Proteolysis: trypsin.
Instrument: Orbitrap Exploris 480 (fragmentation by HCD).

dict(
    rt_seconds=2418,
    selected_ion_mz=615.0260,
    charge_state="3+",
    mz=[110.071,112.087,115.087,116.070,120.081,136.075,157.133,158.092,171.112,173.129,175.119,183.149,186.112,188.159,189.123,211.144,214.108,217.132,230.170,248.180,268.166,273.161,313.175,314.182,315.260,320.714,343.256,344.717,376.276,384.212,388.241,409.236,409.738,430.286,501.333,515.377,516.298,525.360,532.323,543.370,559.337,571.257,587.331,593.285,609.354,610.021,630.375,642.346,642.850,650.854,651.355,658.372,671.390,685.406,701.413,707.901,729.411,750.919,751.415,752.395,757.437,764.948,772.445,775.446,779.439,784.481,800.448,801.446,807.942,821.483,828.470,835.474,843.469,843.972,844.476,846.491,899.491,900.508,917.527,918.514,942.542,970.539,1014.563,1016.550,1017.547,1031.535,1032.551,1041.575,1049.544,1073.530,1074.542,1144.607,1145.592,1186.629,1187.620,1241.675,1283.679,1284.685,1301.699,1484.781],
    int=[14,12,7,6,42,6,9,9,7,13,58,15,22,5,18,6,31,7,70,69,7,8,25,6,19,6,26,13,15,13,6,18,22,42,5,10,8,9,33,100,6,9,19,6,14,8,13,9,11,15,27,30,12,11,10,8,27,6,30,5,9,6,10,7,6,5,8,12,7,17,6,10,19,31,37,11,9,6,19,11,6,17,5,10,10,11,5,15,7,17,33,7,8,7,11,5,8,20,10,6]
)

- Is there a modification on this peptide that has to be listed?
  Yes. To be listed: a TMT 6/10/11-plex tag on the N-terminus.

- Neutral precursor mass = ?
  It is 1842.056 Da, since (m/z − 1.00728) × 3 gives that value.

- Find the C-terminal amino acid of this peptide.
  Arginine [R].

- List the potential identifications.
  {"(tmt)-ISLPLGSEERPFLR": 0.99}

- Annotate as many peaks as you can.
  m/z 543.37: b(3)
m/z 230.17: cleaved tag
m/z 175.12: y(1)
m/z 430.29: b(2)
m/z 120.08: Imm-F
m/z 532.32: y(4)
m/z 343.26: b(1)
m/z 315.26: a(1)
m/z 409.24: y(6)(2+)
m/z 1073.53: y(9)-NH3
m/z 650.85: y(11)(2+)
m/z 609.35: precursor-NH3(3+)
m/z 344.72: y(5)(2+)
m/z 671.39: y(5)-NH3
m/z 112.09: Imm-R-NH3
m/z 642.85: y(11)-NH3(2+) 13C
m/z 515.38: a(3)
m/z 642.35: y(11)-NH3(2+)
m/z 158.09: y(1)-NH3
m/z 525.36: b(3)-H2O
m/z 800.45: y(6)-NH3
m/z 1283.68: y(11)-NH3
m/z 1186.63: y(10)-NH3
m/z 268.17: int PLG
m/z 750.92: y(13)(2+)